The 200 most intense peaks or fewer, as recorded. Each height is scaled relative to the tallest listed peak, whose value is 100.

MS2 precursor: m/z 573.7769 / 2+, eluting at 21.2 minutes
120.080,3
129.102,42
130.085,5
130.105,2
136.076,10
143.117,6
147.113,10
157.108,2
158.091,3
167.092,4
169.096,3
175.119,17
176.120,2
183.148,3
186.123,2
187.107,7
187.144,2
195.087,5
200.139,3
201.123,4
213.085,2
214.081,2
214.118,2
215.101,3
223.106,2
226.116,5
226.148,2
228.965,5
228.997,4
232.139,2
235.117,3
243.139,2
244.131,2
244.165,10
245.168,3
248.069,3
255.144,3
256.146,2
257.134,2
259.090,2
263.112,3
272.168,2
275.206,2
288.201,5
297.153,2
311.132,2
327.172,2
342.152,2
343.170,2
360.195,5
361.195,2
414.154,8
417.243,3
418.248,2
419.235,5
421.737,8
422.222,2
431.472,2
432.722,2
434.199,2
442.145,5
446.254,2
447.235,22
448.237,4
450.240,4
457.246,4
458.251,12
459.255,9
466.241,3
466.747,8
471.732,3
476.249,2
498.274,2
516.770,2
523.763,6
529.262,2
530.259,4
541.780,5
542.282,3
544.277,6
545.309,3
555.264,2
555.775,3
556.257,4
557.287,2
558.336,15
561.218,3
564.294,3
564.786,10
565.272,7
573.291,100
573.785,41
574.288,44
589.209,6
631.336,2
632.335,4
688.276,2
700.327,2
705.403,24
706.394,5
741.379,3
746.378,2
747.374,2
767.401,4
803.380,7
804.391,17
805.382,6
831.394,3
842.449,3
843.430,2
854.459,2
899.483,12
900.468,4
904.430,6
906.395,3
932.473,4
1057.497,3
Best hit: SC[+57.0215]GHFVVGGAR, very strong
PTMs: carbamidomethylation on C2
Molecular formula: C48H75N17O14S
Precursor error: -0.7 ppm
Share of listed intensity explained: 20%
Backbone bonds with an ion: 8 of 10
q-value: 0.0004
Precursor neutral mass: 1145.539 Da
Interpreted peaks:
mz,ion
175.119,y1
360.195,y4
558.336,y6
705.403,y7
842.449,y8
421.737,y8++
899.483,y9
450.240,y9++
530.259,y10++
248.069,b2
442.145,b4
589.209,b5
688.276,b6
157.108,y1-H2O
158.091,y1-NH3
343.170,y4-NH3
414.154,a4
561.218,a5
565.272,parent-NH3++
214.118,int VGG
342.152,int GHF
120.080,immonium F
176.120,y1 M+1
361.195,y4 M+1

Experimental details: Experimental condition: organism: Metallosphaera javensis; material: whole cells; treatment: none (host monoculture). Digested with trypsin. These are HCD spectra acquired on Orbitrap Exploris 480.